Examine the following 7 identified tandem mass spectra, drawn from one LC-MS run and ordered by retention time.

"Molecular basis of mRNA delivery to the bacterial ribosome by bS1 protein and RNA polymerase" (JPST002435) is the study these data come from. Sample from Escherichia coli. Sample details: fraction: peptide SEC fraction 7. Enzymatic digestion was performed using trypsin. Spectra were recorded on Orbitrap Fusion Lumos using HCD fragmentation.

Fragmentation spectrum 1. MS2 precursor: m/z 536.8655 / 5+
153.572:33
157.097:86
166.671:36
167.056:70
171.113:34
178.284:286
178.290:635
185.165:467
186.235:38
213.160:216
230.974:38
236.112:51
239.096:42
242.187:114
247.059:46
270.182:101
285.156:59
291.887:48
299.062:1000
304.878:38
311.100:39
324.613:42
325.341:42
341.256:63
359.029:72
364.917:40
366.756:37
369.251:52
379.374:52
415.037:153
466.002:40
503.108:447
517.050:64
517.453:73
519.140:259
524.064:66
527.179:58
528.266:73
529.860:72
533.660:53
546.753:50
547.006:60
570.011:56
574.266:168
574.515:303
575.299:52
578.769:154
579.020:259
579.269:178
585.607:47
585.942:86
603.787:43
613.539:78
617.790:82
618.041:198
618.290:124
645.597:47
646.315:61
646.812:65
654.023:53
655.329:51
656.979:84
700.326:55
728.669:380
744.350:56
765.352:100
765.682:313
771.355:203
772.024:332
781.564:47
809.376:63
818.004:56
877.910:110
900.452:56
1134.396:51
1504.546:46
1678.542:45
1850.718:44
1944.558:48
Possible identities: {"VIGVQSENVHGM[Oxidation]AASFHSGEITTHR": 0.90}
Fragment assignments: {"a2": 185.165, "b2": 213.160, "a3": 242.187, "b3": 270.182, "a4": 341.256, "b4": 369.251, "y24^5": 517.050, "p-CH4SO^5": 524.064, "y16^3": 585.607, "y16^3 isotope": 585.942, "y20^3": 728.669, "y21^3": 771.355, "y15^2": 809.376, "y16^2": 877.910, "y8": 900.452}

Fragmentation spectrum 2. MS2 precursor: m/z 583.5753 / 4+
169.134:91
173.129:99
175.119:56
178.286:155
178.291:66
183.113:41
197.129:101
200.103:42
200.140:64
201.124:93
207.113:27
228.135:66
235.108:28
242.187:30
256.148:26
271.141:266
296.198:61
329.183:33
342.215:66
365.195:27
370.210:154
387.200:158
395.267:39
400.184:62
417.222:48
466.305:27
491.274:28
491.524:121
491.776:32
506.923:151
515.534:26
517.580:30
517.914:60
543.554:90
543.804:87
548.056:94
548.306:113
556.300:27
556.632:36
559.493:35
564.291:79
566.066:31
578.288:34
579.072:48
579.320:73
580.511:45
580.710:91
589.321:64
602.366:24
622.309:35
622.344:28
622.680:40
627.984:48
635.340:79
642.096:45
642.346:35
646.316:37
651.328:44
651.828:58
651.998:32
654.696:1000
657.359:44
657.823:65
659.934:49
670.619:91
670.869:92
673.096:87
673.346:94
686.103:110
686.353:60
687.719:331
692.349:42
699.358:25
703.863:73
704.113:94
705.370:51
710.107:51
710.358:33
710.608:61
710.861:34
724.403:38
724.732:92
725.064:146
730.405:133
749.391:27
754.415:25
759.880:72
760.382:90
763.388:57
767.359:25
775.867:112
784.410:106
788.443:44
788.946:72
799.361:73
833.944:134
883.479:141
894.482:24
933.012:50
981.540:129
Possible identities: {"AAQVPVVVAVNKIDKPEADPDR": 0.99}
Fragment assignments: {"y1": 175.119, "b3": 271.141, "internal VPV": 296.198, "a4": 342.215, "b4": 370.210, "y3": 387.200, "internal VPVV": 395.267, "y7^2": 400.184, "internal PVVVA": 466.305, "y20^4": 548.056, "y20^4 isotope": 548.306, "y15^3": 556.300, "y15^3 isotope": 556.632, "y10^2": 578.288, "p-H2O^4": 579.072, "p-NH3^4": 579.320, "y16^3": 589.321, "y17^3": 622.344, "y17^3 isotope": 622.680, "y18^3": 654.696, "y19^3": 687.719, "y12^2": 699.358, "y20^3": 730.405, "y14^2": 784.410, "y7": 799.361, "y15^2": 833.944, "y16^2": 883.479, "y17^2": 933.012, "y18^2": 981.540}

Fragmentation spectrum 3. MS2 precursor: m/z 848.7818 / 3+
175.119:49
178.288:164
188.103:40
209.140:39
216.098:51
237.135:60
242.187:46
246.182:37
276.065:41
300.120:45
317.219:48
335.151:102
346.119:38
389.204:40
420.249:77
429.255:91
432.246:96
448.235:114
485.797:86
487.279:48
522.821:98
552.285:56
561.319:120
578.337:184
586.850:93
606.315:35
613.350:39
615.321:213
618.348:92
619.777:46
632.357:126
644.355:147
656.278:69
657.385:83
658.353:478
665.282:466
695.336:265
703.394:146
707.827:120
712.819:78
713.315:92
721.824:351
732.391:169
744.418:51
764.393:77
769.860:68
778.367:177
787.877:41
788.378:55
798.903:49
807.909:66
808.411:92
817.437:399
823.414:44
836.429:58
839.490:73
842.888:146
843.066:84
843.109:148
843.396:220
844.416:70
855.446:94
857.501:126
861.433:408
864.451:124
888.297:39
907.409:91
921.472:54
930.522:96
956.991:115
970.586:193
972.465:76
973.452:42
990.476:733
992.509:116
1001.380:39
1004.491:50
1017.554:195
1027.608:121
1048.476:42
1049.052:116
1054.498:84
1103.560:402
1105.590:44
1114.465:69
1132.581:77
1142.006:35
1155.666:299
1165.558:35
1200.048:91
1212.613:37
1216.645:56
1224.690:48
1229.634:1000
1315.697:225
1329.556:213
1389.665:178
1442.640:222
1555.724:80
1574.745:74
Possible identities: {"HVLHGISLLGQC[Carbamidomethyl]PDSINAALIC[Carbamidomethyl]R": 0.99}
Fragment assignments: {"y1": 175.119, "a2": 209.140, "b2": 237.135, "internal PDS": 300.120, "y2": 335.151, "internal GQC[Carbamidomethyl]": 346.119, "b8-H2O^2": 420.249, "b8^2": 429.255, "y3": 448.235, "b9^2": 485.797, "b4": 487.279, "y4": 561.319, "b11^2": 578.337, "y11-H2O^2": 606.315, "y11^2": 615.321, "y5": 632.357, "b6": 657.385, "b12^2": 658.353, "y12^2": 695.336, "y6": 703.394, "b7": 744.418, "b14^2": 764.393, "y14^2": 787.877, "y14^2 isotope": 788.378, "b15-H2O^2": 798.903, "b15^2": 807.909, "b15^2 isotope": 808.411, "y7": 817.437, "b8-H2O": 839.490, "p-NH3^3": 843.109, "y15^2": 844.416, "b16-H2O^2": 855.446, "b8": 857.501, "b16^2": 864.451, "b17^2": 921.472, "y8": 930.522, "b18^2": 956.991, "b9": 970.586, "b19^2": 992.509, "y9": 1017.554, "b10": 1027.608, "b20^2": 1049.052, "b21^2": 1105.590, "y10": 1132.581, "b11": 1155.666, "y11-NH3": 1212.613, "y11": 1229.634, "b12": 1315.697, "y12": 1389.665, "y14": 1574.745}

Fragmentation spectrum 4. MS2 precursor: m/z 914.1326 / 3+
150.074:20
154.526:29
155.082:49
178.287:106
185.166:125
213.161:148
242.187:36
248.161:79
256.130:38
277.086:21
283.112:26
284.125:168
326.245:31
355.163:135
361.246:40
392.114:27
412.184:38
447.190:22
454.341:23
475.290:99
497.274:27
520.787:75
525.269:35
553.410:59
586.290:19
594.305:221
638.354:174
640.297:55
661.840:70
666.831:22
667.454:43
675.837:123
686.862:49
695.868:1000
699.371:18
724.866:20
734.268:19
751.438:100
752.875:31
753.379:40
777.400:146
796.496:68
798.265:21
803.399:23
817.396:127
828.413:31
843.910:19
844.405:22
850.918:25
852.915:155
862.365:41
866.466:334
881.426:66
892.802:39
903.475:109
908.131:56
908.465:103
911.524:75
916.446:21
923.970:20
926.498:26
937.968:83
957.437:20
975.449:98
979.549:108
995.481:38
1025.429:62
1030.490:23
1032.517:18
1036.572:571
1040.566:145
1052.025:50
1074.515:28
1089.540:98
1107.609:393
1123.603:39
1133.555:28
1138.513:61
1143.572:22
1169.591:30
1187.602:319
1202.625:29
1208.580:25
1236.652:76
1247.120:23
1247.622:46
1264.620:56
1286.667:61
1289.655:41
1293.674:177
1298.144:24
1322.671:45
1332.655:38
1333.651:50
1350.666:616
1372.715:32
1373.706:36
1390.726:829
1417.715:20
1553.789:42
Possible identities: {"IVIKVNEDEM[Oxidation]YPGEAGIDIYNLTK": 0.99}
Fragment assignments: {"internal PG": 155.082, "a2": 185.166, "b2": 213.161, "internal IK": 242.187, "y2": 248.161, "internal EM[Oxidation]": 277.086, "internal PGE": 284.125, "b3": 326.245, "internal PGEA": 355.163, "y3": 361.246, "internal DEM[Oxidation]": 392.114, "internal PGEAG": 412.184, "internal YPGE": 447.190, "b4": 454.341, "y4": 475.290, "b9^2": 520.787, "internal PGEAGI": 525.269, "b5": 553.410, "b10^2": 594.305, "y5": 638.354, "b11-H2O^2": 666.831, "b6": 667.454, "b11^2": 675.837, "y13-H2O^2": 686.862, "y13^2": 695.868, "y6": 751.438, "b13^2": 752.875, "b13^2 isotope": 753.379, "y14^2": 777.400, "b7": 796.496, "b14^2": 817.396, "b15-H2O^2": 843.910, "b15-NH3^2": 844.405, "y15^2": 850.918, "b15^2": 852.915, "y7": 866.466, "b16^2": 881.426, "p-CH4SO^3": 892.802, "p-H2O^3": 908.131, "p-NH3^3": 908.465, "b8": 911.524, "b17^2": 937.968, "y8": 979.549, "b18^2": 995.481, "y9": 1036.572, "b9": 1040.566, "b19^2": 1052.025, "y10": 1107.609, "b10-CH4SO": 1123.603, "b20^2": 1133.555, "b10-H2O": 1169.591, "b10": 1187.602, "y11": 1236.652, "b22^2": 1247.120, "b22^2 isotope": 1247.622, "y22^2": 1264.620, "b11-CH4SO": 1286.667, "y12": 1293.674, "a11": 1322.671, "b11-H2O": 1332.655, "b11-NH3": 1333.651, "b11": 1350.666, "y13-H2O": 1372.715, "y13-NH3": 1373.706, "y13": 1390.726, "y14": 1553.789}

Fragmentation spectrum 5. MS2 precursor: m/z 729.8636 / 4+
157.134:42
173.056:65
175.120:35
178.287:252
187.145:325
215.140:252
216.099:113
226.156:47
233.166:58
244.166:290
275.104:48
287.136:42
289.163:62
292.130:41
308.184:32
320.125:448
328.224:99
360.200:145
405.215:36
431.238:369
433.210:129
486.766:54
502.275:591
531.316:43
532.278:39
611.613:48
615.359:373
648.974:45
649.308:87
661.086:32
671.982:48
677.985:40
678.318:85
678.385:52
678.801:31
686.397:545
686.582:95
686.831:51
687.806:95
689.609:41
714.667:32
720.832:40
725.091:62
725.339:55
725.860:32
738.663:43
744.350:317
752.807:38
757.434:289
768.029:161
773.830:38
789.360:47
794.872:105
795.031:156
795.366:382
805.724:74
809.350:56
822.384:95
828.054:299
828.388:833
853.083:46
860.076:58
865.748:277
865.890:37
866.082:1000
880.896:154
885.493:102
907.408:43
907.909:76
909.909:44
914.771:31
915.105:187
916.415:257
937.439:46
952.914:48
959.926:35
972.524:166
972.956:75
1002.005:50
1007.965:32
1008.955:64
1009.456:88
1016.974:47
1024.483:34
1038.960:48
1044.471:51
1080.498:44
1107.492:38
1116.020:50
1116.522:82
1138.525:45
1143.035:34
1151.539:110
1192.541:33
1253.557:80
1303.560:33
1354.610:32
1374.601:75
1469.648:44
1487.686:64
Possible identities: {"TLLMDEQDHGYALTGDALSQAAIAAANR": 0.99}
Fragment assignments: {"internal GD": 173.056, "y1": 175.120, "a2": 187.145, "b2": 215.140, "internal SQ": 216.099, "internal SQA": 287.136, "y2": 289.163, "internal GYA": 292.130, "y6^2": 308.184, "b3": 328.224, "y3": 360.200, "internal GYAL": 405.215, "y4": 431.238, "y10^2": 486.766, "y5": 502.275, "y6": 615.359, "b12-H2O^2": 678.801, "y7": 686.397, "b12^2": 687.806, "b13^2": 744.350, "y8": 757.434, "b14^2": 794.872, "b16^2": 880.896, "y9": 885.493, "b17-H2O^2": 907.408, "b17-NH3^2": 907.909, "b17^2": 916.415, "y10": 972.524, "b18^2": 972.956, "b19-NH3^2": 1007.965, "b20^2": 1080.498, "b21^2": 1116.020, "b21^2 isotope": 1116.522, "b22-NH3^2": 1143.035, "b22^2": 1151.539, "b11": 1303.560, "b12": 1374.601, "b13": 1487.686}

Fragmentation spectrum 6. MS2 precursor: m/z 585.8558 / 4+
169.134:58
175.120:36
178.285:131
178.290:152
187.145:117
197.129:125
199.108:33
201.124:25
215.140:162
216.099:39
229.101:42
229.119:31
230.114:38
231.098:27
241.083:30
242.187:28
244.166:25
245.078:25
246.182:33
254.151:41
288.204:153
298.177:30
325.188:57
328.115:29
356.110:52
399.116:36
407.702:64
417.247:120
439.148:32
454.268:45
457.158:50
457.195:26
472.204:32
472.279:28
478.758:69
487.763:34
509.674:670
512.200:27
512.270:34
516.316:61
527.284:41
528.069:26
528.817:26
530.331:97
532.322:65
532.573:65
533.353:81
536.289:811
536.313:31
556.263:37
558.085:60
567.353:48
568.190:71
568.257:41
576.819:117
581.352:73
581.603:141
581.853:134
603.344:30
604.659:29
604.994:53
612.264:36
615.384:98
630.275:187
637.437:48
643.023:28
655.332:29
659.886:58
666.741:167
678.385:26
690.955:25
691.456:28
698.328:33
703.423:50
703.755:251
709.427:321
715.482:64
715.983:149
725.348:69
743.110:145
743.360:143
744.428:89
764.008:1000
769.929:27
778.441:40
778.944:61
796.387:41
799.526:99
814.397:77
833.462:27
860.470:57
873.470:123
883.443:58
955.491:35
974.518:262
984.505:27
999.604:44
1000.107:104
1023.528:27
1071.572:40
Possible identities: {"ITQGDDLAPGVLKIVKVYLAVK": 0.90}
Fragment assignments: {"a2": 187.145, "b2-H2O": 197.129, "internal DL-CO": 201.124, "b2": 215.140, "internal DL": 229.119, "internal TQ": 230.114, "internal LK": 242.187, "y2": 246.182, "internal PGV": 254.151, "b3-H2O": 325.188, "y14^3": 509.674, "y20^4": 532.322, "y20^4 isotope": 532.573, "y15^3": 533.353, "p-H2O^4": 581.352, "p-NH3^4": 581.603, "p-NH3^4 isotope": 581.853, "b6-H2O": 612.264, "b6": 630.275, "y11^2": 637.437, "y19^3": 666.741, "y20^3": 709.427, "y13^2": 715.482, "b7-H2O": 725.348, "y21^3": 743.110, "b7": 743.360, "y14^2": 764.008, "b8-H2O": 796.387, "y15^2": 799.526, "b8": 814.397, "y19^2": 999.604}

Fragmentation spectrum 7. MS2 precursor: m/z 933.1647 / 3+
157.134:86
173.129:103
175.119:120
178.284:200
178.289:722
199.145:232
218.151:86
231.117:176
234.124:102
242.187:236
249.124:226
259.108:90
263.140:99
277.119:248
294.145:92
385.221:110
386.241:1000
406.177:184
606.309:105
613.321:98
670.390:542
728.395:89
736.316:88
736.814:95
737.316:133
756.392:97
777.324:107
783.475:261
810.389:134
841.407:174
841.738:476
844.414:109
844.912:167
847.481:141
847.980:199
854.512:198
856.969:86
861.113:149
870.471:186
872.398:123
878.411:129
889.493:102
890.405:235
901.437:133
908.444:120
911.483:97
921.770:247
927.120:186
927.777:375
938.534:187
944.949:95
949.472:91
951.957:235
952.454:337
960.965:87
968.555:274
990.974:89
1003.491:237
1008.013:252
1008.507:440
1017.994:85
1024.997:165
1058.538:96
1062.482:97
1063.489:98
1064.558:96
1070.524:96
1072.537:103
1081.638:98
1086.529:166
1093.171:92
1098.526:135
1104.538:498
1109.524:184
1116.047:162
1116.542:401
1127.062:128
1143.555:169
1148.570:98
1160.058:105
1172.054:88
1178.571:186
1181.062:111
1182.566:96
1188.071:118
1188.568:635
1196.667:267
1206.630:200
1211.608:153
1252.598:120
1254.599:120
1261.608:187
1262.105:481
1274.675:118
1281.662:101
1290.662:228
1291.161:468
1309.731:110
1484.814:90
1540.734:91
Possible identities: {"TVC[Carbamidomethyl]SGSAGGILTPISSLDLNALGNLPAAK": 0.90}
Fragment assignments: {"a2": 173.129, "y2": 218.151, "y4": 386.241, "internal PISSLD": 613.321, "y7": 670.390, "b9": 777.324, "y8": 783.475, "y17^2": 847.481, "y17^2 isotope": 847.980, "y9": 854.512, "b10-H2O": 872.398, "y18-NH3^2": 889.493, "b10": 890.405, "y10": 968.555, "b11": 1003.491, "y11": 1081.638, "b12-H2O": 1086.529, "b12": 1104.538, "y12": 1196.667}